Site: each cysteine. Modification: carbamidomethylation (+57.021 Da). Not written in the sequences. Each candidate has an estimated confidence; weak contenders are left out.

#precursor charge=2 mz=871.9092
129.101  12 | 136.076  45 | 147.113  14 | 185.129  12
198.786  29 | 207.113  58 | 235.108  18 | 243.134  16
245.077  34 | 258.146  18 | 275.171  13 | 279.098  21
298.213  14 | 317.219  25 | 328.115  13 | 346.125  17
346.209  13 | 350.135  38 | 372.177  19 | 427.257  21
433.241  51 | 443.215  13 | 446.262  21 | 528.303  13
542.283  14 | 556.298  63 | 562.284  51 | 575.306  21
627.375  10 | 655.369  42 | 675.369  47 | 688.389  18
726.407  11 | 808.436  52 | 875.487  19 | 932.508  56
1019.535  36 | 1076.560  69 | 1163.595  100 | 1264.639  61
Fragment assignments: y1 147.113, y2 275.171, y3 346.209, y4 433.241, y5 562.284, y6 675.369, y8 875.487, y9 932.508, y10 1019.535, y11 1076.560, y12 1163.595, y13 1264.639, b2 235.108, b3 350.135, y1-H2O 129.101, y2-NH3 258.146, a2 207.113, IE internal 243.134, DE internal 245.077, YD internal 279.098, DET-H2O internal 328.115, DET internal 346.125, imm. Y 136.076
Putative peptide: AYDETSGSGSIIESAQK - 0.99
Theoretical neutral mass: 1741.8006 Da
Share of listed intensity explained: 67%
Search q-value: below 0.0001
Observed mass: 1741.804 Da

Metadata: Experimental condition: organism: Treponema phagedenis; material: cell pellet. Enzyme used for proteolysis: trypsin. Mass spectrometer: Q Exactive.